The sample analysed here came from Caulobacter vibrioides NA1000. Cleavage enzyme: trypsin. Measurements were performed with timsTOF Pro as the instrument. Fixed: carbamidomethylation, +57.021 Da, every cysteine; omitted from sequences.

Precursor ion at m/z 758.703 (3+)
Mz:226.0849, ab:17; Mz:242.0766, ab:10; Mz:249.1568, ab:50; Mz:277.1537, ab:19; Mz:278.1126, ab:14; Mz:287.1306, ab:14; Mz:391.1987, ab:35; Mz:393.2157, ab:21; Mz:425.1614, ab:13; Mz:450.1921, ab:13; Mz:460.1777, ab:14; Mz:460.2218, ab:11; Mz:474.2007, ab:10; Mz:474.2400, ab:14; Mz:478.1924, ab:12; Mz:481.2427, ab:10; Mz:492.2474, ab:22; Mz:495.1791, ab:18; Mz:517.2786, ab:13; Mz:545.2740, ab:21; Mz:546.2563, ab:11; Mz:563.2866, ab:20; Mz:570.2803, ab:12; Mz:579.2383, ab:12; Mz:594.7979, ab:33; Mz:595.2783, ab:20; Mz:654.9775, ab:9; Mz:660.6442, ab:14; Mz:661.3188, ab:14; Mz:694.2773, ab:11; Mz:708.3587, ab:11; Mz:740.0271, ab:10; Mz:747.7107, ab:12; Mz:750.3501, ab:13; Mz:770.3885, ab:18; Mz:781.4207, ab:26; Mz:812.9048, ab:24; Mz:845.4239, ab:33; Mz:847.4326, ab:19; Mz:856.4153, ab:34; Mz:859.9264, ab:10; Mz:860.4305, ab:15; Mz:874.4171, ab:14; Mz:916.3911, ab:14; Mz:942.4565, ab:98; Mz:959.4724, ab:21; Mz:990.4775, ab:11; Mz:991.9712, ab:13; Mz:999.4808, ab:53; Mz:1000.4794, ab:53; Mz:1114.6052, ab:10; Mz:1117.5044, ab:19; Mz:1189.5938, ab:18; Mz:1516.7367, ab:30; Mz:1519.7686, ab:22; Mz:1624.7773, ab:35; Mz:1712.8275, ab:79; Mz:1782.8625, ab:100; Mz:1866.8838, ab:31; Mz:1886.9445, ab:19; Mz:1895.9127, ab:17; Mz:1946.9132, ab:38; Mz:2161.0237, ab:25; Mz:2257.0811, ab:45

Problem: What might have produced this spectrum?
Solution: LYNTASSSYVTLEHLSDM(+15.99)VK
Estimated confidence: 99%

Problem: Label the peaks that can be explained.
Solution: y3 = 393.2157; y5 = 595.2783; y6 = 708.3587; y7 = 845.4239; y10++ = 594.7979; y14 = 1624.7773; y14++ = 812.9048; y15++ = 856.4153; y16 = 1782.8625; y17++ = 942.4565; y18++ = 999.4808; y19 = 2161.0237; b2 = 277.1537; b3 = 391.1987; b4 = 492.2474; b5 = 563.2866; y7-CH4SO = 781.4207; y13-H2O = 1519.7686; y17-NH3 = 1866.8838; y18-H2O++ = 990.4775; b4-H2O = 474.2400; b5-H2O = 545.2740; b5-NH3 = 546.2563; a2 = 249.1568; internal YN = 278.1126; internal TLEH = 481.2427

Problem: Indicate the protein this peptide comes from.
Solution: Methyl-accepting chemotaxis protein (CCNA_00543, A0A0H3C4X3), residues 32 to 51.

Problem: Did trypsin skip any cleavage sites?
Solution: No.

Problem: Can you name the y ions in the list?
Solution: y3, y5, y6, y7, y10, y14, y15, y16, y17, y18 and y19.

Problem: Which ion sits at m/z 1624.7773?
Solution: The ion at m/z 1624.7773 is y14, corresponding to the last 14 residues (SSYVTLEHLSDMVK), charge 1+.